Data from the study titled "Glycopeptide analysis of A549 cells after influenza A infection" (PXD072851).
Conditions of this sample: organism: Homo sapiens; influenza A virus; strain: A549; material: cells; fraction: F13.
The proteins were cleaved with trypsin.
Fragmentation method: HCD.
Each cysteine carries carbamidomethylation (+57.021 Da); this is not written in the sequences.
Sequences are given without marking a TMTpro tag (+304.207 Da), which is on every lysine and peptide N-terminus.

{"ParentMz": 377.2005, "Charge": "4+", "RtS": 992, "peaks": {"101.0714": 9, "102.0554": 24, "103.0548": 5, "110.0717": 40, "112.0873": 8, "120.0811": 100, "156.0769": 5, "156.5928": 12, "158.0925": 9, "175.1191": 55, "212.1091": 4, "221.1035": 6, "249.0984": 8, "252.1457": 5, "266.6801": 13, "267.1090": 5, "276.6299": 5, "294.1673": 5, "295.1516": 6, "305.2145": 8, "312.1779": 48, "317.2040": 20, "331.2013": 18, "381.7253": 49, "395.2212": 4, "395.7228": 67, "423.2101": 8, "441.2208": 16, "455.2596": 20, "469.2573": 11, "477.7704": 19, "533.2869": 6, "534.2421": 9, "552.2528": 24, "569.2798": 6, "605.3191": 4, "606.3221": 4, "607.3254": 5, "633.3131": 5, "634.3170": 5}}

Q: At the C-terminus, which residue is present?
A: Arginine (R)

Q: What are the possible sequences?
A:
  AREEFQEHR	99%

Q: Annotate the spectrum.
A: 101.0714 imm. Q | 102.0554 imm. E | 110.0717 imm. H | 112.0873 imm. R-NH3 | 120.0811 imm. F | 156.5928 y2++ | 158.0925 y1-NH3 | 175.1191 y1 | 212.1091 y3-H2O++ | 249.0984 EH-H2O internal | 266.6801 b2++ | 267.1090 EH internal | 276.6299 y4-NH3++ | 294.1673 y2-H2O | 295.1516 y2-NH3 | 305.2145 intact tag | 312.1779 y2 | 331.2013 b3++ | 395.7228 b4++ | 423.2101 y3-H2O | 441.2208 y3 | 469.2573 b5++ | 533.2869 b6++ | 552.2528 y4-NH3 | 569.2798 y4

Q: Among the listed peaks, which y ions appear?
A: y1, y2, y3 and y4.

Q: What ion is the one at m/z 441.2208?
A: m/z 441.2208 is y3: the last 3 residues (EHR), charge 1+.

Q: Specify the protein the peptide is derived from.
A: tRNA (adenine(58)-N(1))-methyltransferase catalytic subunit TRMT61A (TRMT61A, Q96FX7, Homo sapiens), residues 144 to 152.

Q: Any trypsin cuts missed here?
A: 1 missed: after R2.